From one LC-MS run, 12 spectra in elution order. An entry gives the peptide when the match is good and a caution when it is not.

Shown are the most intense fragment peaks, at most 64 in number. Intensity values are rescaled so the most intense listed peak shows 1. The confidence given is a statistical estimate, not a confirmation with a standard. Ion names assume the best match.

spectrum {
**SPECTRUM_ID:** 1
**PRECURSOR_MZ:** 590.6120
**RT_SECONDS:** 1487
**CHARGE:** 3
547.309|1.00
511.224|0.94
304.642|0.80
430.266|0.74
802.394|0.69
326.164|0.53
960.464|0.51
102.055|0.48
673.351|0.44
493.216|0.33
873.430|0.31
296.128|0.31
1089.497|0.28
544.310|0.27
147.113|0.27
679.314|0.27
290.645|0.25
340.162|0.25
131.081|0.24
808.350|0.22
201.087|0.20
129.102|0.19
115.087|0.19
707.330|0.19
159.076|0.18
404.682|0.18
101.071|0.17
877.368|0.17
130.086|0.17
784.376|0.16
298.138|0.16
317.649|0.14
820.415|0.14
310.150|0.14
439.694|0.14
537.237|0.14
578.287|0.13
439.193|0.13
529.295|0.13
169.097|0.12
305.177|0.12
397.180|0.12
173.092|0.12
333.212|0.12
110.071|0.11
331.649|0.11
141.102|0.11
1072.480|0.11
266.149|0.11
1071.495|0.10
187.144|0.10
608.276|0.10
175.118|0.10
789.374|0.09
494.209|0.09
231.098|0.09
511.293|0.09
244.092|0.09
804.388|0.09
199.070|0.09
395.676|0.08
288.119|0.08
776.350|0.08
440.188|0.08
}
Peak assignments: 102.055 imm. E | 110.071 imm. H | 129.102 y1-H2O | 130.086 y1-NH3 | 131.081 internal SA-CO | 141.102 internal PA-CO | 147.113 y1 | 159.076 internal SA | 169.097 internal PA | 173.092 b2 | 201.087 internal AE | 244.092 internal EN | 288.119 internal AES | 296.128 b6-NH3++ | 298.138 internal PAE | 304.642 b6++ | 310.150 b3 | 331.649 b7-NH3++ | 333.212 y3 | 340.162 b7++ | 395.676 b8-H2O++ | 397.180 b4 | 404.682 b8++ | 430.266 y4 | 439.193 b9-H2O++ | 439.694 b9-H2O++ M+1 | 440.188 internal THSN | 493.216 b5-H2O | 511.224 b5 | 544.310 y5 | 608.276 b6 | 673.351 y6 | 679.314 b7 | 784.376 y7-H2O | 802.394 y7 | 808.350 b8 | 873.430 y8 | 877.368 b9-H2O | 960.464 y9 | 1071.495 y10-H2O | 1072.480 y10-NH3 | 1089.497 y10
Best candidate: ATHSNPAESAEENPSVK at M+2, high
Explained intensity: 72% | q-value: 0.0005 | Source protein: RNA helicase (AXG93_4343s1000, A0A176VW14) | Location: 297-313 | Species: Marchantia polymorpha

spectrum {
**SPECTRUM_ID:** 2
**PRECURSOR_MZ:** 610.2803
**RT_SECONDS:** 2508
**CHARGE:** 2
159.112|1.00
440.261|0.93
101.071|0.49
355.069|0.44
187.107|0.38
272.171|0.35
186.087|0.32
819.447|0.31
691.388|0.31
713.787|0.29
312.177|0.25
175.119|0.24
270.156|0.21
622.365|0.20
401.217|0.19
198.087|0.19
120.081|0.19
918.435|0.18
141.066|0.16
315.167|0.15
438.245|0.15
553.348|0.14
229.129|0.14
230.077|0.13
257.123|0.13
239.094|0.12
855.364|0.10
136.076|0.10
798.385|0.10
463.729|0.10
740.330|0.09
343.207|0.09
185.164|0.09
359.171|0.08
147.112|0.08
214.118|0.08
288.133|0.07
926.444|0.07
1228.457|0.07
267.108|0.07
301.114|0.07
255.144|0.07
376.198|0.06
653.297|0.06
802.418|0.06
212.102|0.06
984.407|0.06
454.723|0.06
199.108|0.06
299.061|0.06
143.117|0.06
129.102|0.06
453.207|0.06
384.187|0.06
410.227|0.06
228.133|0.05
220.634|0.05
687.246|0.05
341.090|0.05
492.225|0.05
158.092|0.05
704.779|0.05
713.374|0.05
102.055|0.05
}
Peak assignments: 102.055 imm. E | 158.092 y1-NH3 | 175.119 y1 | 230.077 b2 | 301.114 b3 | 918.435 y8
Best candidate: NDAPDESIAMR at M+1, very low

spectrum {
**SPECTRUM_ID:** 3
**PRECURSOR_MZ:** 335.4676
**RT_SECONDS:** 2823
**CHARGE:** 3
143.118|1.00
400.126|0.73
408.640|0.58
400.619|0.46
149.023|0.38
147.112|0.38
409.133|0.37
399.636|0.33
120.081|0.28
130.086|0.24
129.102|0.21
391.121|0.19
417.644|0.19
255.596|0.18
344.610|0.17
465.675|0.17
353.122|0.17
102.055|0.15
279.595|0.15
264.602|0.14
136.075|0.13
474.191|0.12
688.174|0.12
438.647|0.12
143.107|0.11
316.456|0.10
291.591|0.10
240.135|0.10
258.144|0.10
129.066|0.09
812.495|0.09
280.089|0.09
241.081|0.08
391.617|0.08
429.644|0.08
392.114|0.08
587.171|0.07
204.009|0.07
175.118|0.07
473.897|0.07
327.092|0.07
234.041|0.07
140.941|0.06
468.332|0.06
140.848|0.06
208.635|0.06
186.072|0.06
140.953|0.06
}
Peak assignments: 102.055 imm. E | 120.081 imm. F | 129.102 y1-H2O | 130.086 y1-NH3 | 143.118 a2 | 147.112 y1 | 258.144 y2-H2O | 344.610 y5-NH3++ | 353.122 y5++ | 408.640 y6-H2O++ | 409.133 y6-NH3++ | 417.644 y6++ | 465.675 y7-NH3++ | 474.191 y7++
Best candidate: GLEEDFEK and a calcium ion in place of two protons (+37.947 Da), position not fixed by the fragments, fairly high
Source protein: ACB domain-containing protein (Mp_7g08430, A0AAF6BXE6) | Location: 2-9 | Species: Marchantia polymorpha

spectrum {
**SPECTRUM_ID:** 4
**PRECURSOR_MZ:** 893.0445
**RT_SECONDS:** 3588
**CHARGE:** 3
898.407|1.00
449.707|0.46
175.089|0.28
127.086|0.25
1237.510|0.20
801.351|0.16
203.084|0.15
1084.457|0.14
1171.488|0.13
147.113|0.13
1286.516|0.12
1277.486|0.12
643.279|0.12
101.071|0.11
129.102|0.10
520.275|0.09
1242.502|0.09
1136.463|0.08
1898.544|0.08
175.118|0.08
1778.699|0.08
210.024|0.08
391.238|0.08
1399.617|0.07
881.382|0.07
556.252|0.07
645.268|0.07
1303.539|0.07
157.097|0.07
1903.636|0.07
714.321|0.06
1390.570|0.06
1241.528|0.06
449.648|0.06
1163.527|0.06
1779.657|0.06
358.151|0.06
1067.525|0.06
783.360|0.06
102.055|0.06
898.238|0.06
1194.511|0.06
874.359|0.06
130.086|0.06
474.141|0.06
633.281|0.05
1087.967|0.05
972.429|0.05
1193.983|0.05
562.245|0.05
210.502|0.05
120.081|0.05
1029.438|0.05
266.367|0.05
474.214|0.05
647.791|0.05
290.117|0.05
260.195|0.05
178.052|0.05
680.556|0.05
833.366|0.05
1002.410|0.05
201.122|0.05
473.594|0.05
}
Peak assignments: 101.071 imm. Q | 102.055 imm. E | 175.089 a2 | 175.118 y1 | 203.084 b2 | 290.117 b3 | 449.707 y8++ | 556.252 y4 | 643.279 y5 | 714.321 y6 | 783.360 y7-H2O | 801.351 y7 | 881.382 y8-NH3 | 898.407 y8 | 1029.438 y19++ | 1084.457 y10 | 1136.463 y21++ | 1171.488 y11 | 1193.983 y22++ | 1237.510 y23++ | 1242.502 b24-H2O++ | 1277.486 b12 | 1286.516 y12 | 1390.570 b13 | 1399.617 y13 | 1778.699 b17
Best candidate: AMSDVDDRGDSQLDSGEPSASSMYR at M+1, high
Explained intensity: 61% | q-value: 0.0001

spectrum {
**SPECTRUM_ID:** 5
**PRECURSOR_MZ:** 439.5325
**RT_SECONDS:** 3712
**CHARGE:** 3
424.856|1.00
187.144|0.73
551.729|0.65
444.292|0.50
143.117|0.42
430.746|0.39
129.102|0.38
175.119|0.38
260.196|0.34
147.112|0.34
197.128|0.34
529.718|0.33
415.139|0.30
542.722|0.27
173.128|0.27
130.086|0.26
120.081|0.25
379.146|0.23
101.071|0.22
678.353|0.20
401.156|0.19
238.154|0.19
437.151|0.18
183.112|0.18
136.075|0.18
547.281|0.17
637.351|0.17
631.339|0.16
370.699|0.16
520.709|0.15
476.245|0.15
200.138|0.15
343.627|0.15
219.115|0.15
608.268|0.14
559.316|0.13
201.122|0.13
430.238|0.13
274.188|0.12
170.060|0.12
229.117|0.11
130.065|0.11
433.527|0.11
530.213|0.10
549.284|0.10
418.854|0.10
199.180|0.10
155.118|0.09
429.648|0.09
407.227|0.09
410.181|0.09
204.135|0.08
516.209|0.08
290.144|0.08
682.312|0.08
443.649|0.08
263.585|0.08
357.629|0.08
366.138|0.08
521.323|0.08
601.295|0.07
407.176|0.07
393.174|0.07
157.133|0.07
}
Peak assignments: 175.119 y1 | 187.144 a2 | 197.128 b2-H2O | 274.188 y2 | 393.174 y7++ | 433.527 prec-H2O+++ | 444.292 y4 | 516.209 y9++ | 542.722 y10-H2O++ | 551.729 y10++ | 608.268 y11++
Best candidate: TIAMDSTDGLVR and a calcium ion in place of two protons (+37.947 Da), position not fixed by the fragments, fairly high
Source protein: ATP synthase subunit beta (AXG93_1502s1050, A0A176WFE7) | Location: 139-150 | Species: Marchantia polymorpha

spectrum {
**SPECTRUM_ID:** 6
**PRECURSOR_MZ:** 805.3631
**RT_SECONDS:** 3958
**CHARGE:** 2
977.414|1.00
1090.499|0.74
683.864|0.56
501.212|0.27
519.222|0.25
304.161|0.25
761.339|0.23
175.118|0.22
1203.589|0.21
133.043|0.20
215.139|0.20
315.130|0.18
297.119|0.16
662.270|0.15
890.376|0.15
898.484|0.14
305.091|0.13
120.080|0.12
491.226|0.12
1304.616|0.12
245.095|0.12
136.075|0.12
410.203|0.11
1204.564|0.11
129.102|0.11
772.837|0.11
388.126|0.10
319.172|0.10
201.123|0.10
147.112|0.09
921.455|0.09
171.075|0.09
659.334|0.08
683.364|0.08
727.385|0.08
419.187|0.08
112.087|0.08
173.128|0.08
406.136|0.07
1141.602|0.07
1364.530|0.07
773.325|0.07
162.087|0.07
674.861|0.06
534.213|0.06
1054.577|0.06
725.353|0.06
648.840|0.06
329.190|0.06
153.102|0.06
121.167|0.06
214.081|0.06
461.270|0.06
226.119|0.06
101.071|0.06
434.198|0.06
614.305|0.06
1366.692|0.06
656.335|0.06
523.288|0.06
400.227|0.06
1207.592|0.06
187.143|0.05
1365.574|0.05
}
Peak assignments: 101.071 imm. Q | 112.087 imm. R-NH3 | 133.043 imm. C(cam) | 173.128 internal IS-CO | 175.118 y1 | 187.143 internal TL-CO | 201.123 internal IS | 215.139 internal TL | 304.161 y2 | 305.091 b3 | 388.126 b4-H2O | 406.136 b4 | 419.187 y3 | 491.226 a5 | 501.212 b5-H2O | 519.222 b5 | 534.213 y4 | 662.270 y5 | 761.339 y6 | 890.376 y7 | 977.414 y8 | 1090.499 y9 | 1203.589 y10
Best candidate: SGC(+57.02)TLISEVQDDER at M+1, high
Explained intensity: 55% | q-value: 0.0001 | Source protein: SAM-dependent methyltransferase TRM5/TYW2-type domain-containing protein (AXG93_313s1240, A0A176VFY1) | Location: 277-290 | Species: Marchantia polymorpha

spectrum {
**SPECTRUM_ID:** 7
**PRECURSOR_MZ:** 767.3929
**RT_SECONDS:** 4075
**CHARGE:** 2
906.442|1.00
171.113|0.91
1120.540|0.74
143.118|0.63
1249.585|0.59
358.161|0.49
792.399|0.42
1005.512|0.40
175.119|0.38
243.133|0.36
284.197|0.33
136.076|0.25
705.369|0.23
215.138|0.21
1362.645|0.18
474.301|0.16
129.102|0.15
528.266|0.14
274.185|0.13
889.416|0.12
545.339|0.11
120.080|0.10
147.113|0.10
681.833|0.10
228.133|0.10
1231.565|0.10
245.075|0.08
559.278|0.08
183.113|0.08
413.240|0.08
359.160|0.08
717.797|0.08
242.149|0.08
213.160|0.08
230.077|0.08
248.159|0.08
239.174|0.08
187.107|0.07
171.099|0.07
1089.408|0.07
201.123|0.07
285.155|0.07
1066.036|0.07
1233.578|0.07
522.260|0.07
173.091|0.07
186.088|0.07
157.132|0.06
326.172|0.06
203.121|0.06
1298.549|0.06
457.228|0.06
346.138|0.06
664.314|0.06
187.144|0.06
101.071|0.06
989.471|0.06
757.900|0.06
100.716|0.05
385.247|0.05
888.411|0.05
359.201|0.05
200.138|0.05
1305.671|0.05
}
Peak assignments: 143.118 a2 | 171.113 b2 | 175.119 y1 | 183.113 internal SI-H2O | 201.123 internal SI | 213.160 internal VL | 215.138 internal LE-CO | 243.133 internal LE | 245.075 internal ED | 274.185 y2 | 284.197 b3 | 358.161 internal LED | 413.240 b4 | 457.228 internal VLED | 474.301 y4 | 528.266 b5 | 545.339 y5 | 681.833 y12++ | 705.369 y6 | 792.399 y7 | 889.416 y8-NH3 | 906.442 y8 | 1005.512 y9 | 1120.540 y10 | 1231.565 y11-H2O | 1249.585 y11 | 1362.645 y12
Best candidate: AVLEDVNSC(+57.02)ASIVR at M+1, high
Explained intensity: 74% | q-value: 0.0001

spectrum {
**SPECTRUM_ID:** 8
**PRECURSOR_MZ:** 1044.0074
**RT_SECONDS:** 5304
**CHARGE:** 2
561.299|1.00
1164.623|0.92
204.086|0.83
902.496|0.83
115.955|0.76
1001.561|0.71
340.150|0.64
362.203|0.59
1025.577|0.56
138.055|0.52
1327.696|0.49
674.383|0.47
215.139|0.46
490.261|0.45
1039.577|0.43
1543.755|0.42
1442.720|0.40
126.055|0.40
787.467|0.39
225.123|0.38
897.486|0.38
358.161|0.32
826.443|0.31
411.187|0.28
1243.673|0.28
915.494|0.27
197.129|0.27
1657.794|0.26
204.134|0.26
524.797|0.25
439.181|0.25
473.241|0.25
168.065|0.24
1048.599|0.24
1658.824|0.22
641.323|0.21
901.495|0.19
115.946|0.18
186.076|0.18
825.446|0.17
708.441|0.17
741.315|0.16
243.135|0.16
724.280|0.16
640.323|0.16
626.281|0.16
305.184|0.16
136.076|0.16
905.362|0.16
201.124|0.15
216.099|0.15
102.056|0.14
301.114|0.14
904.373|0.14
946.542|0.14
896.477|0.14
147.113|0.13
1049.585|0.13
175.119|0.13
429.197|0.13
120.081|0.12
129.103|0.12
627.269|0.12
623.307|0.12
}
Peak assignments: 102.056 a1 | 129.103 y1-H2O | 136.076 imm. Y | 147.113 y1 | 204.134 y2 | 215.139 a2 | 216.099 internal NT | 225.123 b2-H2O | 243.135 b2 | 301.114 internal DAN | 305.184 y3 | 340.150 b3-H2O | 358.161 b3 | 362.203 y4 | 411.187 b4-H2O | 429.197 b4 | 473.241 y5-NH3 | 490.261 y5 | 561.299 y6 | 626.281 b6-H2O | 627.269 b6-NH3 | 674.383 y7 | 787.467 y8 | 902.496 y9 | 904.373 b8-H2O | 905.362 b8-NH3 | 1001.561 y10 | 1164.623 y11 | 1327.696 y12 | 1442.720 y13 | 1543.755 y14 | 1657.794 y15
Best candidate: ELDANTDYYVDLLAQGTGK at M+1, high
Explained intensity: 57% | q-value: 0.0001 | Source protein: ATP-dependent Clp protease proteolytic subunit (AXG93_4735s1030, A0A176WNJ4) | Location: 314-332 | Species: Marchantia polymorpha

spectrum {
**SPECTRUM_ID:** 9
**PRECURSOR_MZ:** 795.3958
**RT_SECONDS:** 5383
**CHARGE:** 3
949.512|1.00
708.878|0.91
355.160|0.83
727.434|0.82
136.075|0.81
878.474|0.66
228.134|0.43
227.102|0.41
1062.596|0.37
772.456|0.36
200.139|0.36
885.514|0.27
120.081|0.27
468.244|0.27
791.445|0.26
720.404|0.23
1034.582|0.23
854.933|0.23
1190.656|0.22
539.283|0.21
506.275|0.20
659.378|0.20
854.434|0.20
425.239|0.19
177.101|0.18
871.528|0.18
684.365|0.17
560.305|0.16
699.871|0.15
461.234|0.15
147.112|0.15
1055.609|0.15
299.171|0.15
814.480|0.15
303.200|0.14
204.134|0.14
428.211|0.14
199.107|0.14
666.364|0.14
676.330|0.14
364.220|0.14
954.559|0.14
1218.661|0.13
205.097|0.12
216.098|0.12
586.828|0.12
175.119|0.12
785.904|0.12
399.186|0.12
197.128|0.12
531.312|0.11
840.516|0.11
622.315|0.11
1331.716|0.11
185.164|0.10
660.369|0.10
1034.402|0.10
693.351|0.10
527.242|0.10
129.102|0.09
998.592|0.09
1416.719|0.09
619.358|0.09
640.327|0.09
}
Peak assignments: 120.081 imm. F | 129.102 y1-H2O | 136.075 imm. Y | 147.112 y1 | 200.139 a2 | 228.134 b2 | 299.171 b3 | 399.186 internal PSVD | 428.211 b4 | 461.234 y4 | 560.305 y5 | 659.378 y6 | 676.330 b6 | 772.456 y7 | 854.434 y16++ | 854.933 y16++ M+1 | 871.528 y8 | 1034.582 y9
Best candidate: NLAEFTPSVDM(+15.99)GAYVIVVNAEK at M+1, fairly high
Explained intensity: 29% | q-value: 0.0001

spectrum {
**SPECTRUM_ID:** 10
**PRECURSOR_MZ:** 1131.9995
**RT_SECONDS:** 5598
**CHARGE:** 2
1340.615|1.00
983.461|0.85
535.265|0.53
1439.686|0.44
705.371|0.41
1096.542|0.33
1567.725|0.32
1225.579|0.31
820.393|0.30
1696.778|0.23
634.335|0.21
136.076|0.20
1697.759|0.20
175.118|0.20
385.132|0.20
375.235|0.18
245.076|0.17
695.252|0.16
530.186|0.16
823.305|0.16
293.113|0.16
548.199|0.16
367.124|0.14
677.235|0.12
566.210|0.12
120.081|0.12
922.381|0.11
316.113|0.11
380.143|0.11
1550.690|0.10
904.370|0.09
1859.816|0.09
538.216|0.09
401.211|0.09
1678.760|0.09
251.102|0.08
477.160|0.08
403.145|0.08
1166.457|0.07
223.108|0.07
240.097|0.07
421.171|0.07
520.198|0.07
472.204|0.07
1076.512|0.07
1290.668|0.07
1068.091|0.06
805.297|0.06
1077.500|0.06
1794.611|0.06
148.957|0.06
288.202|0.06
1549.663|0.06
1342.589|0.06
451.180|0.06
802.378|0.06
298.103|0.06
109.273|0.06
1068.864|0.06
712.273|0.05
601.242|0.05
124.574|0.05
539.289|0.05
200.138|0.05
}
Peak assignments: 136.076 imm. Y | 175.118 y1 | 223.108 internal SY-CO | 245.076 b2 | 251.102 internal SY | 288.202 y2 | 293.113 internal YE | 298.103 b3-H2O | 316.113 b3 | 375.235 y3 | 380.143 internal SYE | 385.132 b4-H2O | 403.145 b4 | 421.171 internal YEQ | 451.180 internal ASYE | 472.204 internal EQVD | 535.265 y4 | 538.216 a5 | 548.199 b5-H2O | 566.210 b5 | 634.335 y5 | 677.235 b6-H2O | 695.252 b6 | 705.371 y6 | 802.378 y7-H2O | 805.297 b7-H2O | 820.393 y7 | 823.305 b7 | 904.370 b8-H2O | 922.381 b8 | 983.461 y8 | 1096.542 y9 | 1166.457 b10 | 1225.579 y10 | 1340.615 y11 | 1439.686 y12 | 1550.690 y13-NH3 | 1567.725 y13 | 1678.760 y14-H2O | 1696.778 y14 | 1859.816 y15
Best candidate: EDASYEQVDEIYDAVC(+57.02)SLR at M+1, high
Explained intensity: 82% | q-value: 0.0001

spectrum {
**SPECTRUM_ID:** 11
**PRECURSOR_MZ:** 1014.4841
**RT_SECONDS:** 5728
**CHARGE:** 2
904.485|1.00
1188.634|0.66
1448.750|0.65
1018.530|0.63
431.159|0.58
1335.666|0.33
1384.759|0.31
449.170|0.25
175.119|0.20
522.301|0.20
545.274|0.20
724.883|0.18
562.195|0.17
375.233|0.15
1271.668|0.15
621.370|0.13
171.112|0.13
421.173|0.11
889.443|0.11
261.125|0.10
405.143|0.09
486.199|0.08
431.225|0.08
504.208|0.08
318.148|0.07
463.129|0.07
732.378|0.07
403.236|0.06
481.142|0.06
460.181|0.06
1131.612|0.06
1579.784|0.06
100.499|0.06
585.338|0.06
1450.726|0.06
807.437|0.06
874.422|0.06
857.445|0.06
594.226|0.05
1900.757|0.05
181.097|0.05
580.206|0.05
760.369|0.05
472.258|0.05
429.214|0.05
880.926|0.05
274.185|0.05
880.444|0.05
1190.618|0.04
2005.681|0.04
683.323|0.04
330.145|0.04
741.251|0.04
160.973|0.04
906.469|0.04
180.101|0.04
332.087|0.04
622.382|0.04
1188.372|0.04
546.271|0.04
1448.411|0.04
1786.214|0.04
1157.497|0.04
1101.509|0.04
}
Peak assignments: 171.112 internal GL | 175.119 y1 | 261.125 internal LM(+15.99) | 274.185 y2 | 318.148 internal LM(+15.99)G | 330.145 internal PTM | 375.233 y3 | 421.173 a4 | 431.159 b4-H2O | 449.170 b4 | 481.142 internal C(+47.98)PTM | 522.301 y4 | 562.195 b5-H2O | 580.206 b5 | 621.370 y5 | 724.883 y13++ | 807.437 y7 | 857.445 y16-CH4SO++ | 880.444 y16-H2O++ | 880.926 y16-NH3++ | 889.443 y16++ | 904.485 y8 | 1018.530 y9 | 1131.612 y10 | 1188.634 y11 | 1271.668 y12-CH4SO | 1335.666 y12 | 1384.759 y13-CH4SO | 1448.750 y13 | 1579.784 y14
Best candidate: VC(+47.98)PTMLM(+15.99)GLNPGEVFTVR, fairly high
Explained intensity: 77% | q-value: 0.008 | Source protein: carbonic anhydrase (AXG93_1865s1160, A0A176WG83) | Location: 189-206 | Species: Marchantia polymorpha

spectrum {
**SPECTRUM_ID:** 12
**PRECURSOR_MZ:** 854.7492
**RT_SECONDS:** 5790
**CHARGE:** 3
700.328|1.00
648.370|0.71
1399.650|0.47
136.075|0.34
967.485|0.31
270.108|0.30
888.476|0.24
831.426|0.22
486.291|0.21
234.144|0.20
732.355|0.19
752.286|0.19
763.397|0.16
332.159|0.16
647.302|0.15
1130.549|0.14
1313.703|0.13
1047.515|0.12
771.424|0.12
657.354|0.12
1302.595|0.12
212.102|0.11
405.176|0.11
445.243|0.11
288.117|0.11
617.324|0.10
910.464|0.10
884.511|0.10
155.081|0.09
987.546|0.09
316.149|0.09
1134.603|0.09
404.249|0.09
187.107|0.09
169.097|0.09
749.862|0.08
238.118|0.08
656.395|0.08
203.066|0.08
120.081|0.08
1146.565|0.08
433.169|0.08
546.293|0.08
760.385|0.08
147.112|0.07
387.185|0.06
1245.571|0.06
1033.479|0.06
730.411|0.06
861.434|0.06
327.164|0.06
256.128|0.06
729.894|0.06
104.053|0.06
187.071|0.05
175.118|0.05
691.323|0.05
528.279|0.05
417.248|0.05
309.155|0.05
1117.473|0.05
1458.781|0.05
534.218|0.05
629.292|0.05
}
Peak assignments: 104.053 imm. M | 175.118 y1 | 187.107 a2 | 617.324 y5 | 657.354 y13++ | 730.411 y6 | 888.476 y8 | 987.546 y9 | 1117.473 b11 | 1130.549 y22++ | 1313.703 y13
Best candidate: DVSGSEGWDALMPGTAVGTLVEVDR at M+1, fairly high
Explained intensity: 13% | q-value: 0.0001

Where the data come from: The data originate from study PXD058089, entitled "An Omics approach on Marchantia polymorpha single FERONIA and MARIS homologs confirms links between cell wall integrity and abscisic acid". Species sampled: Marchantia polymorpha. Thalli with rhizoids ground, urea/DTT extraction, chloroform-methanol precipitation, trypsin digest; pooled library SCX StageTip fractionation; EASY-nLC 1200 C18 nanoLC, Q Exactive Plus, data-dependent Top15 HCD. Experimental condition: run type: fraction series; material: thallus with rhizoids; pooled conditions: Tak-1, Tak-2, Mpfer-1, Mpmri-1; extract: strong cation exchange fractionation; fraction: SCX fraction 5. Digestion of the proteins employed trypsin. MS2 spectra: HCD, acquired on Q Exactive Plus.